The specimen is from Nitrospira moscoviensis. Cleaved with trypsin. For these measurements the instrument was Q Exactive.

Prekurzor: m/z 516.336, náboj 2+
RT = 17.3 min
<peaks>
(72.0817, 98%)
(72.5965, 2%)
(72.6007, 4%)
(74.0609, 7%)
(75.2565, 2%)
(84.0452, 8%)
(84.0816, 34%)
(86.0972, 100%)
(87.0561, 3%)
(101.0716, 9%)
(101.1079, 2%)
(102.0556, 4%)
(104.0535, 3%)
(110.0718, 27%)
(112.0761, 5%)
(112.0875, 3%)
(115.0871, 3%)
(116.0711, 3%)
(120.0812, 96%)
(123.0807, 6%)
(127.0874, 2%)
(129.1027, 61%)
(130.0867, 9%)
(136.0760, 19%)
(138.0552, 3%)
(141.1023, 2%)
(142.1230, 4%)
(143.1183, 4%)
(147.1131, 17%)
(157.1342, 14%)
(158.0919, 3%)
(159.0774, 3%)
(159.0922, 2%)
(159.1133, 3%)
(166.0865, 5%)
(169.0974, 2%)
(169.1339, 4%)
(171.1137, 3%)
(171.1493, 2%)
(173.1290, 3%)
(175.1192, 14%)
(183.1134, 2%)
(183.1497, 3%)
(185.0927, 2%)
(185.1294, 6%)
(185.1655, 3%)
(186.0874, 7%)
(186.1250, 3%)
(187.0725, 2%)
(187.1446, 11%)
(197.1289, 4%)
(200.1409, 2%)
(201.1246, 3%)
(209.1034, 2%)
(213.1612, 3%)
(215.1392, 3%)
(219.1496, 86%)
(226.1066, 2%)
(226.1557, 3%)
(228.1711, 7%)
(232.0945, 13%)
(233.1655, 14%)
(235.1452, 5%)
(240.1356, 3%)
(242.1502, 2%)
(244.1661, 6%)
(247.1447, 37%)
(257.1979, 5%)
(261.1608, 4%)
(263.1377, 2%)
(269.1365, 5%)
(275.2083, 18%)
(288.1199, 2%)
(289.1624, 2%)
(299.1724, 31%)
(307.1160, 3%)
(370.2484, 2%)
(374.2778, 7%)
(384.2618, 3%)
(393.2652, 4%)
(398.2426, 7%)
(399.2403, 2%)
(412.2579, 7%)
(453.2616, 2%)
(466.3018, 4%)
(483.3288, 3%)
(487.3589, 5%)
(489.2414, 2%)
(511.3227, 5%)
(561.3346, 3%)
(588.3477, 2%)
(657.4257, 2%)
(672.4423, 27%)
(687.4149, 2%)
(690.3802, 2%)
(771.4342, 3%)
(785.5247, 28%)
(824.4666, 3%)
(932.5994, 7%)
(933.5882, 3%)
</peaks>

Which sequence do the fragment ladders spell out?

From precursor m/z 516.336 and charge 2+, the neutral mass comes to 1030.657 Da.

y series, reading in from the C-terminus, initial value water plus a proton (19.018):
y1 147.1131: +128.0953 = K
y2 275.2083: +128.0952 = K
y3 374.2778: +99.0695 = V
y4 487.3589: +113.0811 = L/I
y6 672.4423: +185.0834 = tentatively A + N, or G + Q, order unknown
y7 785.5247: +113.0824 = L/I
y8 932.5994: +147.0747 = F
Remainder from the last y ion to MH+: 99.07 = V

What the steps support is VFL{185.0834}LVKK; they leave the rest open. Mass does not tell L from I, so L stands for either.

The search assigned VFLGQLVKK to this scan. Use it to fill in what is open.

185.0834 Da is GQ, whose residues add up to 185.080.
Whole peptide: calculated 1030.654 Da, measured 1030.657.

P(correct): 99%
Fragment ions: 72.0817: immonium V, 84.0452: immonium Q-17, 84.0816: immonium K-17, 86.0972: immonium L/I, 101.0716: immonium Q, 101.1079: immonium K, 120.0812: immonium F, 129.1027: y1-18, 130.0867: y1-17, 143.1183: internal-LG-28, 147.1131: y1, 158.0919: internal-GQ-28, 171.1137: internal-LG, 185.1655: internal-LV-28, 186.0874: internal-GQ, 213.1612: internal-LV, 219.1496: a2, 228.1711: internal-VK, 233.1655: internal-FL-28, 242.1502: internal-QL, 247.1447: b2, 257.1979: y2-18, 261.1608: internal-FL, 275.2083: y2, 299.1724: internal-LGQ, 374.2778: y3, 393.2652: y7^2+, 398.2426: internal-GQLV, 399.2403: b4-18, 412.2579: internal-LGQL, 487.3589: y4, 672.4423: y6, 785.5247: y7, 932.5994: y8